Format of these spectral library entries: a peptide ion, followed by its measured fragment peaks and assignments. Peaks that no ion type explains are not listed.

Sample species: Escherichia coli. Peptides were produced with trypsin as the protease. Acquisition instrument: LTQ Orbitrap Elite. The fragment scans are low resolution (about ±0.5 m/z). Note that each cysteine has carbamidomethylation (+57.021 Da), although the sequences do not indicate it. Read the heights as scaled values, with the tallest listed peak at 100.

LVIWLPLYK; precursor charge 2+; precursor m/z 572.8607
- 185.1|10 <a2>
- 213.0|47 <b2>
- 326.2|9 <b3>
- 466.7|100 <y7 2+>
- 512.1|7 <b4>
- 520.3|36 <y4>
- 563.8|7 <precursor-H2O 2+>
- 625.4|12 <b5>
- 633.5|28 <y5>
- 819.4|24 <y6>
- 932.6|67 <y7>
- 933.5|27 <y7 M+1>
Confidence: confident, 98%

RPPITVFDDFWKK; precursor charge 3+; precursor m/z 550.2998
- 406.3|38 <b7 2+>
- 464.1|49 <b8 2+ or b4>
- 548.3|25 <b5-NH3>
- 565.4|43 <b5>
- 664.5|72 <b6>
- 698.7|44 <y11 2+>
- 747.3|100 <y12 2+>
- 838.4|52 <y6>
- 839.3|31 <y6 M+1>
- 985.6|45 <y7>
Confidence: confident, 99%